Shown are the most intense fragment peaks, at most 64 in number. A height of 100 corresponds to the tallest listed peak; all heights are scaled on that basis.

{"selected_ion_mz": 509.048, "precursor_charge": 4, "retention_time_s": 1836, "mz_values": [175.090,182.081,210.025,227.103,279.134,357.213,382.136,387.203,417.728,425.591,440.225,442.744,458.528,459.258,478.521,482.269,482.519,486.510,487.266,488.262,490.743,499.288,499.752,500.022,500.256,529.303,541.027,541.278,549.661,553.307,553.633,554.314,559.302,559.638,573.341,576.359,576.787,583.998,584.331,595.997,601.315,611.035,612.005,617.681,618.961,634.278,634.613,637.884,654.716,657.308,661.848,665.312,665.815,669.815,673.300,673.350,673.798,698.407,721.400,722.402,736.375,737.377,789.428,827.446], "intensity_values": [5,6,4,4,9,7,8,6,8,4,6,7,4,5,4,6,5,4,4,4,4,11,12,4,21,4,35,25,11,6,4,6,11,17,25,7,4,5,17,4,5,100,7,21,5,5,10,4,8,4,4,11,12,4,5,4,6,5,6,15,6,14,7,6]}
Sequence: AMIAGQKGVVTRSKKAIAGF
Certainty: 0.60
Close rivals: none found
Precursor neutral mass: 2032.163 Da
Fragment annotation: y16(3+) (549.661), y17(3+) (573.341), y18(3+) (611.035), y18(4+) (458.528), y19(3+) (654.716), b4 (387.203), a2 (175.090), internal GVVT (357.213)

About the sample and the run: Sample species: Chlamydomonas reinhardtii. Sample conditions: run type: fraction series; strain: UTEX 90; material: whole-cell native extract; treatment: DSSO crosslinking (0.5 mM, 1 hour); extract: size exclusion chromatography fraction of native extract; fraction: SEC fraction 14. Proteins were cut into peptides with chymotrypsin. Instrument: Orbitrap Fusion Lumos, CID.